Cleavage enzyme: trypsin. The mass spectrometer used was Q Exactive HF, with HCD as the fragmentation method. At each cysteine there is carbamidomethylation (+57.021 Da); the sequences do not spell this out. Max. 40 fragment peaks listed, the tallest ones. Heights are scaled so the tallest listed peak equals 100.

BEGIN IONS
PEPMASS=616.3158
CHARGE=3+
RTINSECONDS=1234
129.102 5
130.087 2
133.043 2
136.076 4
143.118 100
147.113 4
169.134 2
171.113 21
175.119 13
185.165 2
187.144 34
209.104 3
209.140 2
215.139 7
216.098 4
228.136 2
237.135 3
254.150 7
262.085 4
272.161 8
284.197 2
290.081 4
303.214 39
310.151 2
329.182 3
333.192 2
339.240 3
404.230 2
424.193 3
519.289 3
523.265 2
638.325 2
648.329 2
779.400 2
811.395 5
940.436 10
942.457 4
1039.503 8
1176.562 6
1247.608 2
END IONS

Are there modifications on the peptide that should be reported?
No, none.

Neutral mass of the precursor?
A neutral mass of 1845.926 Da follows from (m/z − 1.00728) × 3.

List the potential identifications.
GITINTAHVEYETDKR (prob. 0.99)

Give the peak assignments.
y1+: 175.119
y2+: 303.214
y4+: 519.289
y5+: 648.329
y6+: 811.395
y7+: 940.436
y8+: 1039.503
y9+: 1176.562
y10+: 1247.608
b2+: 171.113
b3+: 272.161
b3-H2O+: 254.150
a2+: 143.118
internal-IT-CO: 187.144
internal-AH: 209.104
internal-HV-CO: 209.140
internal-IT: 215.139
internal-NT: 216.098
internal-IN: 228.136
internal-HV: 237.135
internal-TAH: 310.151
internal-TIN: 329.182
internal-NTAH: 424.193
imm Y: 136.076

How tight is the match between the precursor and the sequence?
Computed m/z 616.3146, giving +1.9 ppm error.

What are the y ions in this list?
y1, y2, y4, y5, y6, y7, y8, y9 and y10.

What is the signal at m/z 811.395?
The signal at m/z 811.395 is annotated y6+: the last 6 residues (YETDKR), charge 1+.

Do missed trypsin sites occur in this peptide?
Count: 1. Location: after K15.